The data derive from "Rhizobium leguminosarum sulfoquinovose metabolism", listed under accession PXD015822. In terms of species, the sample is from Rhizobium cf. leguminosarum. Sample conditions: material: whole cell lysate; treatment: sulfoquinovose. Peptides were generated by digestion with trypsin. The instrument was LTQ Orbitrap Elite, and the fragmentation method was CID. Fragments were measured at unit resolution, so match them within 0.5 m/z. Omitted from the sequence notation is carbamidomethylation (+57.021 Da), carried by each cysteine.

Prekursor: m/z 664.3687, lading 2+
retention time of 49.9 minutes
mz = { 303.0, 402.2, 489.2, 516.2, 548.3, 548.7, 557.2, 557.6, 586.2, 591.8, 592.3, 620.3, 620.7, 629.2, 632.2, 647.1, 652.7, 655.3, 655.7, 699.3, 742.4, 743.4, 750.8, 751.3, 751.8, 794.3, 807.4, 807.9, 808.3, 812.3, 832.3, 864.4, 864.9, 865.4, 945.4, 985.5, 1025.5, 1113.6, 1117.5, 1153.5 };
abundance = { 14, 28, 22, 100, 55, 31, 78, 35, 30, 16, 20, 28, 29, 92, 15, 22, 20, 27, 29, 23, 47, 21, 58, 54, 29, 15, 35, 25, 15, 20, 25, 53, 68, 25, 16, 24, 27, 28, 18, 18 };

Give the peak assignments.
  303.0 y2
  402.2 y3
  516.2 y4
  557.2 y9++
  586.2 b5
  629.2 y5
  655.3 parent-H2O++
  699.3 b6
  742.4 y6
  743.4 y6 isotope
  794.3 b7-H2O
  812.3 b7
  985.5 y8
  1025.5 b9
  1113.6 y9
  1153.5 b10

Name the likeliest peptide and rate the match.
TIQNEILNVQR
How sure: 99%
Other contenders: none

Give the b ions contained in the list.
b5, b6, b7, b9 and b10.

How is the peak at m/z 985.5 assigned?
At m/z 985.5: y8, corresponding to the last 8 residues (NEILNVQR), charge 1+.